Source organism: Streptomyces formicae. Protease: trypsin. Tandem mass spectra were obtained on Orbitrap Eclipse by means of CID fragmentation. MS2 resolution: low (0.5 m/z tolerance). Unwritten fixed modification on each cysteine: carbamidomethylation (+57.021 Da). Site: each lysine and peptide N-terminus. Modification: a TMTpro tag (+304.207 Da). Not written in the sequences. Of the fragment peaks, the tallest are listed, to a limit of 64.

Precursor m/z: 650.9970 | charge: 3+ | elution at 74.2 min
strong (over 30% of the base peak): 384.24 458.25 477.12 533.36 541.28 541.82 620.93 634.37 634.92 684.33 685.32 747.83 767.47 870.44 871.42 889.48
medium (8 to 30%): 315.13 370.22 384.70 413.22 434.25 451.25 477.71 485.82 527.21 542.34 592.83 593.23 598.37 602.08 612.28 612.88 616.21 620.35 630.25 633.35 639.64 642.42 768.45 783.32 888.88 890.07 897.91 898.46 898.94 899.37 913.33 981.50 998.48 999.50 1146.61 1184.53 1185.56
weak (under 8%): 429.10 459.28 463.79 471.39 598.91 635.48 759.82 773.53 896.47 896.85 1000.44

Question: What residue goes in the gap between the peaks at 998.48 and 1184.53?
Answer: The gap amounts to 186.05; the matching residue is tryptophan (W) at residue mass 186.08.

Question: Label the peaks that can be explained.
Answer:
y4 458.25
y6 +PE 684.33
y7 +W 870.44
y8 +Q 998.48
y9 +W 1184.53
y9^2 592.83
y12^2 +VPH 759.82
b1 +E 434.25
b2 +V 533.36
b3 +P 630.25
b4 +H 767.47
b4^2 384.24
b6^2 +WQ 541.28
b7^2 +W 634.37
b9^2 +PE 747.83
b12^2 +APD 888.88
y3-NH3 370.22
y8-NH3 981.50
y4+i 459.28
y6+i 685.32
b4+i 768.45

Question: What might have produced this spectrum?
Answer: EVPHWQWPEAPDR (99%)

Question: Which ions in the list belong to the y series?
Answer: y4, y6, y7, y8, y9 and y12.

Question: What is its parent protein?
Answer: Hemoglobin-like protein HbO (KY5_4286, A0A291QCU8), residues 145 to 157.